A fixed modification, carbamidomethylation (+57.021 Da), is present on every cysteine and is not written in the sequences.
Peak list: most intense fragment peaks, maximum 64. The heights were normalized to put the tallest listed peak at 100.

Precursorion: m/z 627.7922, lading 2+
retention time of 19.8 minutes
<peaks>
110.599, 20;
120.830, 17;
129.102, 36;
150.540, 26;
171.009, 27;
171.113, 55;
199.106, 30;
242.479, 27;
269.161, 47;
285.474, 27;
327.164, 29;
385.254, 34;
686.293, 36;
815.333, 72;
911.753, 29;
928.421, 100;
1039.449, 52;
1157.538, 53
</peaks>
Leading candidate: PTQLEEQCHI, 99%
Modified residues: only the fixed ones; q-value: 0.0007; Protein match: Beta-lactoglobulin (LGB, P02754); Residues: 169-178; Species: Bos taurus; Precursor neutral mass: 1253.570 Da
Interpreted peaks: 928.42 = y7, 815.33 = y6, 171.11 = a2, 1157.54 = y9, 1039.45 = y8-NH3, 269.16 = y2, 686.29 = y5, 199.11 = b2, 327.16 = b3

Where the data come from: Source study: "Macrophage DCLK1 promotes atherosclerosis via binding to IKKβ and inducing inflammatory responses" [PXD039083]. Sample from Homo sapiens. enzyme=trypsin. The instrument in this experiment was Q Exactive Plus; ions were fragmented by HCD.